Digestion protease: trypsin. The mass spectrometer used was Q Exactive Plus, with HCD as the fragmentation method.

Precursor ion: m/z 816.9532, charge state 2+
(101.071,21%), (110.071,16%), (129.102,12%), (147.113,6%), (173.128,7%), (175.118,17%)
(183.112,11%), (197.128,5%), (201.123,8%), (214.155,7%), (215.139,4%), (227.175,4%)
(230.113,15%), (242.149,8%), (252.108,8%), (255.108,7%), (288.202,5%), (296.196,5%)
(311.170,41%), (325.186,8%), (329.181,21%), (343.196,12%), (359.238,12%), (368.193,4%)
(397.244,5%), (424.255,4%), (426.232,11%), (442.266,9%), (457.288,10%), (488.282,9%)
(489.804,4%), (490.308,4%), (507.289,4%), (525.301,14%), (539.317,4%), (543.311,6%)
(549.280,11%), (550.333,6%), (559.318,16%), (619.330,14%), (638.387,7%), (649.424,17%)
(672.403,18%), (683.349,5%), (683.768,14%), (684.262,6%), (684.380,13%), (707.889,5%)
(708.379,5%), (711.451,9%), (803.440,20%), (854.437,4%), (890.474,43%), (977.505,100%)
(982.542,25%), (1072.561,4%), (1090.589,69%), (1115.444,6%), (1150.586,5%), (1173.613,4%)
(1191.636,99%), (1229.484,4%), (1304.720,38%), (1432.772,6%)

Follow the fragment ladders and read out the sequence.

A neutral mass of 1631.892 Da follows from the precursor at m/z 816.9532 with charge 2+.

Beginning at water plus a proton (19.018), read the y ions from the C-terminus:
y1 175.118: +156.100 = R
y2 288.202: +113.084 = L/I
y3 359.238: +71.036 = A
y4 488.282: +129.044 = E
y5 559.318: +71.036 = A
y6 672.403: +113.085 = L/I
y7 803.440: +131.037 = M
y8 890.474: +87.034 = S
y9 977.505: +87.031 = S
y10 1090.589: +113.084 = L/I
y11 1191.636: +101.047 = T
y12 1304.720: +113.084 = L/I
y13 1432.772: +128.052 = Q
What is left from the last y ion to MH+: 200.13 = a gap that fits L/I + S, or T + V (order open)

b series read N-terminus first; origin at a proton (1.007):
b2 201.123: +200.116 = a gap that fits L/I + S, or T + V (order open)
b3 329.181: +128.058 = Q
b4 442.266: +113.085 = L/I
b5 543.311: +101.045 = T

That gives <gap 200.116>QLTLSSMLAEALR; these steps do not settle the rest. I and L are not distinguished.

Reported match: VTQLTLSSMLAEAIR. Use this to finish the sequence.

VT accounts for the 200.116 gap (calc. 200.116).
Whole peptide: calculated 1631.892 Da, measured 1631.892.

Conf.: 99%
Identified fragments: {"977.505": "y9", "1191.636": "y11", "1090.589": "y10", "890.474": "y8", "311.170": "b3-18", "1304.720": "y12", "329.181": "b3", "101.071": "imm. Q", "803.440": "y7", "672.403": "y6", "175.118": "y1", "559.318": "y5", "230.113": "int TQ", "525.301": "b5-18", "359.238": "y3", "343.196": "int TQL", "183.112": "b2-18", "488.282": "y4", "442.266": "b4", "325.186": "int TQL-18", "242.149": "int QL", "201.123": "b2", "638.387": "b6-18", "173.128": "a2", "214.155": "int QL-28", "543.311": "b5", "1432.772": "y13", "707.889": "y13-18^2", "708.379": "y13-17^2", "288.202": "y2", "197.128": "int LT-18", "215.139": "int LT", "424.255": "b4-18"}